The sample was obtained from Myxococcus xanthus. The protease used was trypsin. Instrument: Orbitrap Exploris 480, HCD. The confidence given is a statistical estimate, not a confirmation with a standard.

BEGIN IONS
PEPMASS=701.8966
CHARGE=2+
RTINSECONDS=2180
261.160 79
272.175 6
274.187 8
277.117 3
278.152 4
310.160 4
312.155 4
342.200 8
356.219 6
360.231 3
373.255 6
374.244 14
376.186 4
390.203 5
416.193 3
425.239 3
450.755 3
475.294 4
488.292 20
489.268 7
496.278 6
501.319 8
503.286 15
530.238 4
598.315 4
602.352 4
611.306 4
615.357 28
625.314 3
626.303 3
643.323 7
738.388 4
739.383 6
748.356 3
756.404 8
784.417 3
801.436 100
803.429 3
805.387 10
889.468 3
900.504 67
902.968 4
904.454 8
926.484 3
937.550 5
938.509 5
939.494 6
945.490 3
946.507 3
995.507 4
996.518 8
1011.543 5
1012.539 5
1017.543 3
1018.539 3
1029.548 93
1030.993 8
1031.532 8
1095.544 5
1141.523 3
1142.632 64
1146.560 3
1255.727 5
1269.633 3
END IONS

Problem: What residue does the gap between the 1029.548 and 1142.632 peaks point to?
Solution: Between the peaks lies a gap of 113.084, matching leucine or isoleucine (L/I), for which the residue mass is 113.084.

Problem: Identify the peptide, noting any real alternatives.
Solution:
1. FLIEVWNQVVR: 0.99

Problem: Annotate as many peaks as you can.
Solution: b2 = 261.16; y2 = 274.19; int(IEV) = 342.20; int(LIE) = 356.22; y3 = 373.26; b3 = 374.24; y7 2+ = 450.76; a4 = 475.29; y4 = 501.32; b4 = 503.29; b5 = 602.35; y5 = 615.36; y6-NH3 = 784.42; y6 = 801.44; y7 = 900.50; y8-H2O = 1011.54; y8-H2O M+1 = 1012.54; y8 = 1029.55; y9 = 1142.63; y10 = 1255.73